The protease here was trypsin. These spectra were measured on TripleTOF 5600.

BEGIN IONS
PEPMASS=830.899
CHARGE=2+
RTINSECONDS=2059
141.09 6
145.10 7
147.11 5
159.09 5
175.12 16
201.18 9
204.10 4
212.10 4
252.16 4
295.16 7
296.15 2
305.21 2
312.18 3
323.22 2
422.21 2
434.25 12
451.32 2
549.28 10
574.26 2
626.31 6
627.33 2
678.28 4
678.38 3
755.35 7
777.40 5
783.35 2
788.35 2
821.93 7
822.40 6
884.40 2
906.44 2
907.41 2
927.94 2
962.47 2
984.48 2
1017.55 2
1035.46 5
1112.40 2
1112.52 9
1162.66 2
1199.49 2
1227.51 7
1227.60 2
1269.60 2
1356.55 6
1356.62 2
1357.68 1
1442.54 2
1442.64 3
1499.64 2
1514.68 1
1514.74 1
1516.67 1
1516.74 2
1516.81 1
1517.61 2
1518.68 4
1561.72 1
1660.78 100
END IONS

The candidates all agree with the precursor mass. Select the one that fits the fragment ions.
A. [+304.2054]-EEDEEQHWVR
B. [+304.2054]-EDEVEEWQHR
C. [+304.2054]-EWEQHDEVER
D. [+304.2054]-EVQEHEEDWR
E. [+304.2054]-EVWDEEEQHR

It's B: [+304.2054]-EDEVEEWQHR. b and y ions matched in the spectrum: 2 for A, 11 for B, 2 for C, 2 for D and 3 for E.

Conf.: 99%
Peak annotations: 159.09 imm W; 175.12 y1; 305.21 intact tag; 312.18 y2; 434.25 b1; 549.28 b2; 626.31 y4; 755.35 y5; 777.40 b4; 884.40 y6; 906.44 b5; 1035.46 b6; 1112.52 y8; 1660.78 parent